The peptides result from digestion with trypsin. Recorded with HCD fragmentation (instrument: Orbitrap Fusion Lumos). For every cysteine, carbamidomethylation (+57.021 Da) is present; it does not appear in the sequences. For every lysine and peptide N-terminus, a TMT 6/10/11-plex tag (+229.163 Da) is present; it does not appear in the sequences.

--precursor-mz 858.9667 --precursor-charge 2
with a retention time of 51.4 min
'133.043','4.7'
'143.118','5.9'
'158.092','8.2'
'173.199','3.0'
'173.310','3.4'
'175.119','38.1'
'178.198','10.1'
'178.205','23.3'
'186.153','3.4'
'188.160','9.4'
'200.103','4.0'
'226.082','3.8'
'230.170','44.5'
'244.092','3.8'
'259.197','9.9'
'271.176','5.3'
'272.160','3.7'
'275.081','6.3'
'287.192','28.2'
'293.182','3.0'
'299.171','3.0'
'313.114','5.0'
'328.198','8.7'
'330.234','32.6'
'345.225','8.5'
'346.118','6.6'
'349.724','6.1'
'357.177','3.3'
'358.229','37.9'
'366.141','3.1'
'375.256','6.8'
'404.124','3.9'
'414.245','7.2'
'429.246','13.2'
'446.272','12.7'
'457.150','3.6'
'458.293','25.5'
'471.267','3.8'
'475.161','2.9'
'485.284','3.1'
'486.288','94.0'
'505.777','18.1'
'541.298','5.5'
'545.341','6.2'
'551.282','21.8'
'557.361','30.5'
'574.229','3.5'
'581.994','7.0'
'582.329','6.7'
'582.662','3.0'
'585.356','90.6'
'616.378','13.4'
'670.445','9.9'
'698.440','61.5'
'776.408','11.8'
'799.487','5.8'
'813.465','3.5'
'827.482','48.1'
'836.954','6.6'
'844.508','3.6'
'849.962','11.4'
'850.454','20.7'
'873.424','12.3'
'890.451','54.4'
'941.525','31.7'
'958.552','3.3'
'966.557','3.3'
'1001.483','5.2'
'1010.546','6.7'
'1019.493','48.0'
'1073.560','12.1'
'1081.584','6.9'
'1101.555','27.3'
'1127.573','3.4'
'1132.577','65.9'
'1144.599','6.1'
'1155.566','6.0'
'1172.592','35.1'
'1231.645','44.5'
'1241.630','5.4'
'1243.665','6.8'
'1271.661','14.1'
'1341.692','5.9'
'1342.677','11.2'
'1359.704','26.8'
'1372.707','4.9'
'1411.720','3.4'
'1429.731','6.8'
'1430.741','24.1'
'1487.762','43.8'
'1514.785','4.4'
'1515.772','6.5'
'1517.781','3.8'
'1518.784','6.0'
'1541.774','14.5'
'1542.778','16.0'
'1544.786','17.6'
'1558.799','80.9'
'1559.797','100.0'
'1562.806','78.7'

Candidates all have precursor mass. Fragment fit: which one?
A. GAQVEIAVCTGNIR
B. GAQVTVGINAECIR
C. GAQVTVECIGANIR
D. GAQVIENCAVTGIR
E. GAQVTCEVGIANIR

GAQVIENCAVTGIR, labeled D.

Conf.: 0.99
Explained peaks:
ion	m/z
y1	175.119
y3	345.225
y4	446.272
y5	545.341
y6	616.378
y7	776.408
y8	890.451
y9	1019.493
y10	1132.577
y11	1231.645
y12	1359.704
y13	1430.741
b1	287.192
b2	358.229
b3	486.288
b4	585.356
b5	698.440
b6	827.482
b7	941.525
b8	1101.555
b9	1172.592
b10	1271.661
b11	1372.707
b12	1429.731
y1-NH3	158.092
y2-NH3	271.176
y3-NH3	328.198
y4-NH3	429.246
y8-NH3	873.424
y9-H2O	1001.483
y12-H2O	1341.692
y12-NH3	1342.677
b9-NH3	1155.566
b12-H2O	1411.720
a1	259.197
a2	330.234
a3	458.293
a4	557.361
a5	670.445
a6	799.487
a8	1073.560
a9	1144.599
a10	1243.665
parent-H2O++	849.962
parent-NH3++	850.454
int AQ	200.103
int EN-H2O	226.082
int EN	244.092
int AVT	272.160
int NC	275.081
int AQV	299.171
int NCA	346.118
int IEN	357.177
int ENC	404.124
int ENCA	475.161
Imm-C(cam)	133.043
tag ion	230.170